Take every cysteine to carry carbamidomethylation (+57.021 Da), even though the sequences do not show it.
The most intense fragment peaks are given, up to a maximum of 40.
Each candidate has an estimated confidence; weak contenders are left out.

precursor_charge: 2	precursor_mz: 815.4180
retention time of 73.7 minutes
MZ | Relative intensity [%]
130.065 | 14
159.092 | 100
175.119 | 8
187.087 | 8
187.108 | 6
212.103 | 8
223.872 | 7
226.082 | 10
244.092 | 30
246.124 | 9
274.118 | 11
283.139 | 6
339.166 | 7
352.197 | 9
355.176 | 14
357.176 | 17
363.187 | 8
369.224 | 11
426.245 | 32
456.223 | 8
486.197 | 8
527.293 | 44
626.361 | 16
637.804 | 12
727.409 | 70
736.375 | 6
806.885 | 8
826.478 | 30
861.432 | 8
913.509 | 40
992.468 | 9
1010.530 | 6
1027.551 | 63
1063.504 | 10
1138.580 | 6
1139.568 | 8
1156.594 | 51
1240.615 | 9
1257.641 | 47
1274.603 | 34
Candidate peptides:
1) VSWTENSVTVTGPPR: 0.99
Theoretical neutral mass: 1628.8158 Da
Error: +3.4 ppm
Intensity explained: 74%
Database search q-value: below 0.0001
Measured neutral mass: 1628.821 Da
Fragment ions: 159.092 W immonium; 175.119 y1+; 187.108 b2+; 246.124 internal SW-CO; 274.118 internal SW; 352.197 y3-NH3+; 355.176 b3-H2O+; 369.224 y3+; 426.245 y4+; 456.223 b4-H2O+; 527.293 y5+; 626.361 y6+; 727.409 y7+; 826.478 y8+; 913.509 y9+; 1010.530 y10-NH3+; 1027.551 y10+; 1138.580 y11-H2O+; 1139.568 y11-NH3+; 1156.594 y11+; 1240.615 y12-NH3+; 1257.641 y12+
Probably co-isolated: QDLPNAMNAAEITDK/2 at m/z 815.89, with 244.092 b2+; 357.176 b3+; 363.187 y3+; 861.432 y8+; 992.468 y9+; 1063.504 y10+; 1274.603 y12+

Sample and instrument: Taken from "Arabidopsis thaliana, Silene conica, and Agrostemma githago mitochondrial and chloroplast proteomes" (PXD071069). Digest: trypsin. The instrument in this experiment was Q Exactive HF; ions were fragmented by HCD.